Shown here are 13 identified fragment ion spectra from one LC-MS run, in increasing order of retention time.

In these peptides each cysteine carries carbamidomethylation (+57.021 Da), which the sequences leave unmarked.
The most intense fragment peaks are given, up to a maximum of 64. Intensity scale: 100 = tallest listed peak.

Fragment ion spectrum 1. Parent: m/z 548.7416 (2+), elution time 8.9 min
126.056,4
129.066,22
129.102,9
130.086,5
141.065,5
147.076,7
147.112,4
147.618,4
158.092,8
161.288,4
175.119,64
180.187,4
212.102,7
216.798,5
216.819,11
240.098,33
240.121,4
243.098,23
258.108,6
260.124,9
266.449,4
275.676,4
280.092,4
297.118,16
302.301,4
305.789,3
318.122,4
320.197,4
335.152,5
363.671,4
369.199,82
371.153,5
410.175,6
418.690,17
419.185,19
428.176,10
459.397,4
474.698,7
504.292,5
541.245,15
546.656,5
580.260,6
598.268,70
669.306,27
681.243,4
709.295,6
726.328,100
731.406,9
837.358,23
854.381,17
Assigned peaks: 175.12 (y1 +R), 369.20 (y3 +GH), 541.25 (y5 +GD), 598.27 (y6 +G), 669.31 (y7 +A), 335.15 (y7(2+)), 726.33 (y8 +G), 363.67 (y8(2+)), 854.38 (y9 +Q), 243.10 (b2 +(ac)-AE), 371.15 (b3 +Q), 428.18 (b4 +G), 158.09 (y1-NH3), 580.26 (y6-H2O), 709.30 (y8-NH3), 837.36 (y9-NH3), 418.69 (y9-H2O(2+)), 419.19 (y9-NH3(2+)), 129.07 (GA internal), 240.10 (EQ-H2O internal), 258.11 (EQ internal)
Candidate: (ac)-AEQGAGGDGHR
Conf.: near certain, 99%
Close rivals: nothing close
Elemental formula: C42H65N17O18 | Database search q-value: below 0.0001

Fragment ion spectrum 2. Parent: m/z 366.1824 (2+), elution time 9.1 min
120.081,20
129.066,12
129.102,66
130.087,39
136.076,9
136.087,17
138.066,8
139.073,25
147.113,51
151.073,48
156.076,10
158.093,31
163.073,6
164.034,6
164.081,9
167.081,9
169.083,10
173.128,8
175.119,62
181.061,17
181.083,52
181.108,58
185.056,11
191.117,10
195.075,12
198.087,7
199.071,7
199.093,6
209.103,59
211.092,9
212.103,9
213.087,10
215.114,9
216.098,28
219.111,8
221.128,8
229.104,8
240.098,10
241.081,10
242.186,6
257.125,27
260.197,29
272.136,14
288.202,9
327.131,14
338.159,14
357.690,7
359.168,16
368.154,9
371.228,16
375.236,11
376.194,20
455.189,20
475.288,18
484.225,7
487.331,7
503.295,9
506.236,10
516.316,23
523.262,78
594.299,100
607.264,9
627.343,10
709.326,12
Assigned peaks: 175.12 (y1 +R), 376.19 (y4 +SGG), 523.26 (y5 +F), 594.30 (y6 +A), 209.10 (b2 +HA), 158.09 (y1-NH3), 215.11 (y2-NH3), 272.14 (y3-NH3), 359.17 (y4-NH3), 506.24 (y5-NH3), 338.16 (b3-H2O), 181.11 (a2), 120.08 (F immonium)
Candidate: HAFSGGR
Conf.: near certain, 99%
Close rivals: nothing close
Elemental formula: C31H46N12O9 | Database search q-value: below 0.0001

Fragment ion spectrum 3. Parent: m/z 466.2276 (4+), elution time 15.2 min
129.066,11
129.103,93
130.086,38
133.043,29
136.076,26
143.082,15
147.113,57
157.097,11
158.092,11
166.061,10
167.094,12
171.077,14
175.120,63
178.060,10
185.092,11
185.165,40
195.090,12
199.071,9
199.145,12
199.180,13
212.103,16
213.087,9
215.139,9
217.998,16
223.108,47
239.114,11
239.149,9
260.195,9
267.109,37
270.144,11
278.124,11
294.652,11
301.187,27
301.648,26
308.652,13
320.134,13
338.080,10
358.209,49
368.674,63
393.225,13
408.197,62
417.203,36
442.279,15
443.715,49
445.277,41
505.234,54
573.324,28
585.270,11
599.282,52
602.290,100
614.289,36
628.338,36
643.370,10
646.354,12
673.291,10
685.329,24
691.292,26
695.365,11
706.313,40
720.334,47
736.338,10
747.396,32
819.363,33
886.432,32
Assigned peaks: 175.12 (y1 +R), 505.23 (y4 +SNE), 602.29 (y5 +P), 301.65 (y5(2+)), 195.09 (b2 +GH), 308.65 (b6(2+)), 408.20 (b9(2+) +AAG), 886.43 (b10 +A), 443.72 (b10(2+)), 158.09 (y1-NH3), 585.27 (y5-NH3), 685.33 (y6-H2O), 167.09 (a2)
Candidate: GHQGHVAAGAVSSTPSNER
Conf.: very likely, 90%
Close rivals: nothing close
Elemental formula: C75H120N28O28 | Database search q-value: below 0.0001

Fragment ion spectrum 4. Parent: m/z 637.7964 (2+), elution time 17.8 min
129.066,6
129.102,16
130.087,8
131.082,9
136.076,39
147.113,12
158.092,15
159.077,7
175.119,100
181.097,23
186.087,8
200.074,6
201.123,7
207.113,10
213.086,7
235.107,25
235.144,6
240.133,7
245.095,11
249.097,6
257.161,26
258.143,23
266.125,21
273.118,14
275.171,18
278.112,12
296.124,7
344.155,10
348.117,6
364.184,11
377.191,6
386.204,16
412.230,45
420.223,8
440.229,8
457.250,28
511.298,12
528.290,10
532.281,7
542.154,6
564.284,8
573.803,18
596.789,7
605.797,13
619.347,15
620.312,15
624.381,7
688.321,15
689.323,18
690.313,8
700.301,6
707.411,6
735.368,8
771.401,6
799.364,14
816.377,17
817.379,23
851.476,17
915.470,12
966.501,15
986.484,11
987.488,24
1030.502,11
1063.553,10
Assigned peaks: 147.11 (y1 +K), 275.17 (y2 +Q), 412.23 (y3 +H), 511.30 (y4 +V), 624.38 (y5 +L), 915.47 (y8 +GSM(ox)), 1030.50 (y9 +D), 564.28 (y10(2+) +P), 245.10 (b2 +M(ox)P), 129.10 (y1-H2O), 130.09 (y1-NH3), 257.16 (y2-H2O), 258.14 (y2-NH3), 851.48 (y8-CH4SO), 966.50 (y9-CH4SO), 1063.55 (y10-CH4SO), 532.28 (y10-CH4SO(2+)), 181.10 (b2-CH4SO), 296.12 (b3-CH4SO), 700.30 (b7-CH4SO), 799.36 (b8-CH4SO), 605.80 (p-CH4SO(2+))
Candidate: M(ox)PDGSM(ox)LVHQK
Conf.: near certain, 99%
Close rivals: nothing close
Elemental formula: C52H87N15O18S2 | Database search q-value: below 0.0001

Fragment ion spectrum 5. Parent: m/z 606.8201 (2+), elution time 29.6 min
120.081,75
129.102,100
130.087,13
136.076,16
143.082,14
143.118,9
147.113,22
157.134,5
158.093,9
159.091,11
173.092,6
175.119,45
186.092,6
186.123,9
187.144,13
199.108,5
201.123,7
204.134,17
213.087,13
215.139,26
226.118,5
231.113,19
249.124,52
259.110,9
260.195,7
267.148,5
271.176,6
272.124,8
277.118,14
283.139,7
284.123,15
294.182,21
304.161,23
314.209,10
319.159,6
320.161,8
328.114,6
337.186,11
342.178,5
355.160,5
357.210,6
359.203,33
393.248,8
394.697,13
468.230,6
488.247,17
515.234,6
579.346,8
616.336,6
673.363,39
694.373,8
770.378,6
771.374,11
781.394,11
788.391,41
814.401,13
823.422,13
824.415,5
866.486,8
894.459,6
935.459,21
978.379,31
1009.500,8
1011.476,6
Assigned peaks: 147.11 (y1 +K), 204.13 (y2 +G), 319.16 (y3 +D), 781.39 (b7), 1009.50 (b9 +LD), 129.10 (y1-H2O), 130.09 (y1-NH3), 186.12 (y2-H2O)
Candidate: RNNPIEGLDGK
Conf.: very likely, 90%
Close rivals: nothing close
Elemental formula: C50H85N17O18 | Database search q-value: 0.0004

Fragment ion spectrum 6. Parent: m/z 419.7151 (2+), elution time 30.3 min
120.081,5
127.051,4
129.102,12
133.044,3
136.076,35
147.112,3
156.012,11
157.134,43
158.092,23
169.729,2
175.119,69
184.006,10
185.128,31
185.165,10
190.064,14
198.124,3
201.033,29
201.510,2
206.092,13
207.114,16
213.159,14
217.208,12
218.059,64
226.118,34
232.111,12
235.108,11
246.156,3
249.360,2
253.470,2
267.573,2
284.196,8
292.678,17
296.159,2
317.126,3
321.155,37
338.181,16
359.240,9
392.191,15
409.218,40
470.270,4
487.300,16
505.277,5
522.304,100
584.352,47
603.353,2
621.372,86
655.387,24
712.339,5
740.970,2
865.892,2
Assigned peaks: 175.12 (y1 +R), 338.18 (y2 +Y), 409.22 (y3 +A), 522.30 (y4 +L), 621.37 (y5 +V), 218.06 (b2 +GC), 317.13 (b3 +V), 158.09 (y1-NH3), 321.16 (y2-NH3), 392.19 (y3-NH3), 505.28 (y4-NH3), 190.06 (a2), 157.13 (LA-CO internal), 185.13 (LA internal), 185.17 (VL-CO internal), 207.11 (AY-CO internal), 213.16 (VL internal), 235.11 (AY internal), 284.20 (VLA internal), 133.04 (C(cam) immonium), 136.08 (Y immonium)
Candidate: GCVLAYR
Conf.: near certain, 99%
Close rivals: nothing close
Elemental formula: C36H59N11O10S | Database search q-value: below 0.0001

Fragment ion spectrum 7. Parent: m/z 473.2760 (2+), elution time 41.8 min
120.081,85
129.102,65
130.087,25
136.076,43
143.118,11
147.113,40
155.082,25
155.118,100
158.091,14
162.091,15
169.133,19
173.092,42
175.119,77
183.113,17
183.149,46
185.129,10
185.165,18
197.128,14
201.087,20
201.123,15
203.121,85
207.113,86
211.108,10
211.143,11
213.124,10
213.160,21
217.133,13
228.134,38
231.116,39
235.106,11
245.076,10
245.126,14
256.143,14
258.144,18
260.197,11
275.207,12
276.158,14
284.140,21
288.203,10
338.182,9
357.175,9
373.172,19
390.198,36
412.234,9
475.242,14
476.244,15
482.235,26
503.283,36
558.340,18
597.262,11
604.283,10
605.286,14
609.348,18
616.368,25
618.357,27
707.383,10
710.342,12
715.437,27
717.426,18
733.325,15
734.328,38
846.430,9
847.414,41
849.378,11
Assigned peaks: 147.11 (y1 +K), 276.16 (y2 +E), 390.20 (y3 +N), 503.28 (y4 +L), 616.37 (y5 +I), 715.44 (y6 +V), 231.12 (b2 +VM), 129.10 (y1-H2O), 130.09 (y1-NH3), 258.14 (y2-H2O), 373.17 (y3-NH3), 203.12 (a2), 357.18 (LNE internal)
Candidate: VMVILNEK
Conf.: near certain, 99%
Close rivals: nothing close
Elemental formula: C42H76N10O12S | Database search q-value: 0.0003

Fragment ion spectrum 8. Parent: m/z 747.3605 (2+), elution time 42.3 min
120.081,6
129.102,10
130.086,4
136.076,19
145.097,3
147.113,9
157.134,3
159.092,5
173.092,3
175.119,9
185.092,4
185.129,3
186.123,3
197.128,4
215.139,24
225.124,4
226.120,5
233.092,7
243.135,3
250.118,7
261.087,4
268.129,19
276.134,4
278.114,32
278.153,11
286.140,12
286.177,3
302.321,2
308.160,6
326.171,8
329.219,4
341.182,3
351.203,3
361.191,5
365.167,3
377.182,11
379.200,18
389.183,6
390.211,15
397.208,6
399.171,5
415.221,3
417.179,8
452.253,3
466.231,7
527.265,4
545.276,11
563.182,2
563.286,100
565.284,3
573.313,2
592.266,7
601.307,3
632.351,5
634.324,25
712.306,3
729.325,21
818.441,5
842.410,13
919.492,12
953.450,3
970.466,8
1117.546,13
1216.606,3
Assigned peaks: 175.12 (y1 +R), 390.21 (y3 +SQ), 592.27 (y5 +SD), 729.33 (y6 +H), 365.17 (y6(2+)), 842.41 (y7 +I), 970.47 (y8 +Q), 1117.55 (y9 +F), 1216.61 (y10 +V), 278.11 (b2 +YN), 377.18 (b3 +V), 712.31 (y6-NH3), 953.45 (y8-NH3), 261.09 (b2-NH3), 250.12 (a2), 120.08 (F immonium), 136.08 (Y immonium)
Candidate: YNVFQIHSDSQR
Conf.: near certain, 99%
Close rivals: nothing close
Elemental formula: C65H96N20O21 | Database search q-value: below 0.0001

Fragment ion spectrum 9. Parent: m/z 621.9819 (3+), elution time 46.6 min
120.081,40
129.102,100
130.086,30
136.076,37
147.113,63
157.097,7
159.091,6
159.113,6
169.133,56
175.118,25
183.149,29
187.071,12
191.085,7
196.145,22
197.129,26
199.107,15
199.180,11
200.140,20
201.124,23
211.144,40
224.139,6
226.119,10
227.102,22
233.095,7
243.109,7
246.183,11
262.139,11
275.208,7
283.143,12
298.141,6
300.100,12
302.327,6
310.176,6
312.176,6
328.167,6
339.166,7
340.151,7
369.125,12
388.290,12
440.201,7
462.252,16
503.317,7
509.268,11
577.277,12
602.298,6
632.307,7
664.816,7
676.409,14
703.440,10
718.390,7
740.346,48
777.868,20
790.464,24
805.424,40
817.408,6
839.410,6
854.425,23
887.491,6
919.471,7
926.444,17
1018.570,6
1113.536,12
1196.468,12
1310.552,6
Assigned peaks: 147.11 (y1 +K), 246.18 (y2 +V), 718.39 (y6), 1113.54 (y9 +HEE), 664.82 (y12(2+) +AGS), 777.87 (y14(2+) +PE), 211.14 (b2 +LP), 129.10 (y1-H2O), 130.09 (y1-NH3), 183.15 (a2), 298.14 (PEA internal)
Candidate: LPVPEAGSHEEETELVK
Conf.: very likely, 90%
Close rivals: nothing close
Elemental formula: C81H130N20O30 | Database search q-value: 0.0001

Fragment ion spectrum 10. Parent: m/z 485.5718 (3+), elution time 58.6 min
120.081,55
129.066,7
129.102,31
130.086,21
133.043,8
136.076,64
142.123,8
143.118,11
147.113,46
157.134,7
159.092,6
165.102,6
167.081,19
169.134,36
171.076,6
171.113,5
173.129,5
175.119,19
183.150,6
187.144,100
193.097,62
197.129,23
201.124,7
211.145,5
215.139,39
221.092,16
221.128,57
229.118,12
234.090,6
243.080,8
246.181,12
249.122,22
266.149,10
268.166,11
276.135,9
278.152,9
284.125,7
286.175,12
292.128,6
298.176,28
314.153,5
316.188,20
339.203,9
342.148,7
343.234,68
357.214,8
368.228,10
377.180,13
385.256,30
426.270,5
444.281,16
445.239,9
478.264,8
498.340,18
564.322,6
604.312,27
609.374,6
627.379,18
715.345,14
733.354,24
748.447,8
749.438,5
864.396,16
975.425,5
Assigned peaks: 147.11 (y1 +K), 246.18 (y2 +V), 343.23 (y3 +P), 444.28 (y4 +T), 604.31 (y5 +C), 733.35 (y6 +E), 864.40 (y7 +M), 215.14 (b2 +TI), 316.19 (b3 +T), 129.10 (y1-H2O), 130.09 (y1-NH3), 426.27 (y4-H2O), 715.35 (y6-H2O), 975.43 (y8-NH3), 197.13 (b2-H2O), 298.18 (b3-H2O), 187.14 (a2), 221.13 (TF-CO internal), 249.12 (TF internal), 276.14 (FQ internal), 377.18 (TFQ internal), 120.08 (F immonium), 133.04 (C(cam) immonium)
Candidate: TITFQMECTPVK
Conf.: near certain, 99%
Close rivals: nothing close
Elemental formula: C63H103N15O20S2 | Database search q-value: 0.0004

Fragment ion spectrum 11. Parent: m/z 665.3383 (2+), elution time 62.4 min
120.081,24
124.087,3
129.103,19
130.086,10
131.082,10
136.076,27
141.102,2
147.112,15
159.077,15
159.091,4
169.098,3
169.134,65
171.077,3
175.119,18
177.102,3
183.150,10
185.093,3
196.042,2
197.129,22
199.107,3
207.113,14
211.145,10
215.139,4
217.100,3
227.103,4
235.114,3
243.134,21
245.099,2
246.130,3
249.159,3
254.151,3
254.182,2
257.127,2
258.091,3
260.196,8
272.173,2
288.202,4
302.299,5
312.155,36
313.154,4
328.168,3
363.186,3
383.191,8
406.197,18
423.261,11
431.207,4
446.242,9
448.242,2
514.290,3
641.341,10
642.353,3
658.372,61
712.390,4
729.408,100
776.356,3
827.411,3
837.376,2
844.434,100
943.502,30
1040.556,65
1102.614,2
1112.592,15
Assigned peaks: 175.12 (y1 +R), 288.20 (y2 +L), 658.37 (y5 +PLC), 729.41 (y6 +A), 844.43 (y7 +D), 943.50 (y8 +V), 1040.56 (y9 +P), 159.08 (b2 +SA), 431.21 (y3-NH3), 641.34 (y5-NH3), 827.41 (y7-NH3), 131.08 (a2), 141.10 (AP-CO internal), 169.10 (AP internal), 169.13 (PV-CO internal), 183.15 (PL-CO internal), 197.13 (PV internal), 211.15 (PL internal), 312.16 (PVD internal), 328.17 (MPV internal), 383.19 (PVDA internal)
Candidate: SAMPVDAPLCLR
Conf.: near certain, 99%
Close rivals: nothing close
Elemental formula: C56H96N16O17S2 | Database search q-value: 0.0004

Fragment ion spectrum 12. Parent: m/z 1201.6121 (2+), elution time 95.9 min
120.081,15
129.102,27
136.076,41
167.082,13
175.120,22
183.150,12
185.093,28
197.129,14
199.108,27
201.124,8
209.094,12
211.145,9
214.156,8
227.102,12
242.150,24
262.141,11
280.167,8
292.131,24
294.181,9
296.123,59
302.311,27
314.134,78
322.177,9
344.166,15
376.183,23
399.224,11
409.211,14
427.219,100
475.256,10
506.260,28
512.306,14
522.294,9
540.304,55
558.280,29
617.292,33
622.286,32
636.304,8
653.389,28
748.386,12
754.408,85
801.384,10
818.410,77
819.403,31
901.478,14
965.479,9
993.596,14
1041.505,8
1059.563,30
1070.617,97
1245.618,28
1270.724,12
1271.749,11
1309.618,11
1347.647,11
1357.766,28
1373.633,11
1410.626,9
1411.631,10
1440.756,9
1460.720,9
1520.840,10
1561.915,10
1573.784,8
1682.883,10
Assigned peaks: 262.14 (y2 +DK), 376.18 (y3 +N), 475.26 (y4 +V), 622.29 (y5 +M(ox)), 818.41 (y7 +PV), 965.48 (y8 +F), 1309.62 (y12), 227.10 (b2 +EP), 129.10 (y1-H2O), 754.41 (y7-CH4SO), 801.38 (y7-NH3), 901.48 (y8-CH4SO), 1245.62 (y12-CH4SO), 209.09 (b2-H2O), 322.18 (b3-H2O), 506.26 (b5-H2O), 748.39 (b7-H2O), 199.11 (a2), 296.12 (PSE-H2O internal), 314.13 (PSE internal), 344.17 (PVM(ox) internal), 427.22 (IPSE internal), 540.30 (PSELL internal), 653.39 (PSELLL internal), 120.08 (F immonium)
Candidate: EPIPSELLLTGESAFPVM(ox)VNDK
Conf.: very likely, 90%
Close rivals: nothing close
Elemental formula: C107H172N24O36S | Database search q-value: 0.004

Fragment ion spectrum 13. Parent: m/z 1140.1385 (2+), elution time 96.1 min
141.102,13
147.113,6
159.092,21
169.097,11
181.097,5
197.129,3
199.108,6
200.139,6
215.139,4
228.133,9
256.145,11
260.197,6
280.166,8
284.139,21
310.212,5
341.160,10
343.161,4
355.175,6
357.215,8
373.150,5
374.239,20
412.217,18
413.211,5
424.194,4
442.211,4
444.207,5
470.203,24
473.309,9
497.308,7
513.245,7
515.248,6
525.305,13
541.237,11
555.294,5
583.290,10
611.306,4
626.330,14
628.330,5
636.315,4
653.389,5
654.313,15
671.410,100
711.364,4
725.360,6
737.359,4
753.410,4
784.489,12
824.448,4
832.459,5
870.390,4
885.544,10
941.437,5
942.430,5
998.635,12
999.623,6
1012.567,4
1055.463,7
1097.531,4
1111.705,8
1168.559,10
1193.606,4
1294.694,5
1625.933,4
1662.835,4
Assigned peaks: 147.11 (y1 +K), 260.20 (y2 +L), 374.24 (y3 +N), 473.31 (y4 +V), 671.41 (y6 +PT), 784.49 (y7 +I), 885.54 (y8 +T), 998.64 (y9 +L), 1111.71 (y10 +I), 1625.93 (y15), 169.10 (b2 +AP), 355.18 (b3 +W), 541.24 (b5 +GE), 654.31 (b6 +L), 725.36 (b7 +A), 941.44 (b9 +TD), 1055.46 (b10 +N), 1168.56 (b11 +I), 357.22 (y3-NH3), 653.39 (y6-H2O), 636.32 (b6-H2O), 141.10 (a2), 513.25 (a5), 626.33 (a6), 181.10 (PT-H2O internal), 197.13 (LT-H2O internal), 199.11 (PT internal), 200.14 (NI-CO internal), 215.14 (LT internal), 228.13 (NI internal), 256.15 (PW-CO internal), 284.14 (PW internal), 341.16 (PWG internal), 343.16 (DNI internal), 373.15 (WGE internal), 412.22 (PTVN internal), 444.21 (TDNI internal), 470.20 (PWGE internal), 525.31 (PTVNL internal), 583.29 (PWGEL internal), 159.09 (W immonium)
Candidate: APWGELATDNIILTIPTVNLK
Conf.: near certain, 99%
Close rivals: nothing close
Elemental formula: C105H171N25O31 | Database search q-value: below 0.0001

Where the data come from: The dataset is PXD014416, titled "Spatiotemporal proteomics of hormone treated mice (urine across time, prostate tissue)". The sample originates from Mus musculus. The sample: material: prostate; treatment: untreated; time: 8 weeks. Proteolysis was carried out with trypsin. Acquired on Q Exactive with HCD.